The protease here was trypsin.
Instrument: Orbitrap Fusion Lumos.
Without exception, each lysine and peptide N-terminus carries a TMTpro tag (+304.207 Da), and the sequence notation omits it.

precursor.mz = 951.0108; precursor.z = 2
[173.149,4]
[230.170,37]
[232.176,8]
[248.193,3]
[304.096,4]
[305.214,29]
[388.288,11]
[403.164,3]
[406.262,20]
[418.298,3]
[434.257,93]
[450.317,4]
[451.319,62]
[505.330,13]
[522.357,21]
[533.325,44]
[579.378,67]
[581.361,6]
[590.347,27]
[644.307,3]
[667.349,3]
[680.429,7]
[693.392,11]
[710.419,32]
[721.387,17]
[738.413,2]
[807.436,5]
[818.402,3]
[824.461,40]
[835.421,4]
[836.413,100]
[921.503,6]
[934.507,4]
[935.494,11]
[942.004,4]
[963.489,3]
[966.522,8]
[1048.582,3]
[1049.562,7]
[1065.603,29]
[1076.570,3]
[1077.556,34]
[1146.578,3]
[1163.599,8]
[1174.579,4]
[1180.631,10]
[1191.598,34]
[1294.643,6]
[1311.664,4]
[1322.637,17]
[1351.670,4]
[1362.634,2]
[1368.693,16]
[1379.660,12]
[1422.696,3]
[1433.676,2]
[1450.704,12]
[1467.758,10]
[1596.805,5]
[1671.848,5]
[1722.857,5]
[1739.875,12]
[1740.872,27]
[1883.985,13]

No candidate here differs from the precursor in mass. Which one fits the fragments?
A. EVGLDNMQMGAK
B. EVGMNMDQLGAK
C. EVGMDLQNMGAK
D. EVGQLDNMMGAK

C
Counting the matched b and y ions gives 14 for A, 15 for B, 20 for C and 14 for D.

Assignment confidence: 0.99
Peak assignments: 304.096 [int GMD], 305.214 [tag ion], 403.164 [int VGMD], 406.262 [a1], 434.257 [b1], 451.319 [y1], 505.330 [a2], 522.357 [y2], 533.325 [b2], 579.378 [y3], 590.347 [b3], 693.392 [y4-NH3], 710.419 [y4], 721.387 [b4], 807.436 [y5-NH3], 818.402 [b5-H2O], 824.461 [y5], 836.413 [b5], 935.494 [y6-NH3], 942.004 [prec-H2O²⁺], 1048.582 [y7-NH3], 1049.562 [a7], 1065.603 [y7], 1077.556 [b7], 1163.599 [y8-NH3], 1174.579 [b8-NH3], 1180.631 [y8], 1191.598 [b8], 1294.643 [y9-NH3], 1311.664 [y9], 1322.637 [b9], 1351.670 [y10-NH3], 1362.634 [b10-NH3], 1368.693 [y10], 1379.660 [b10], 1422.696 [a11], 1433.676 [b11-NH3], 1450.704 [b11], 1467.758 [y11]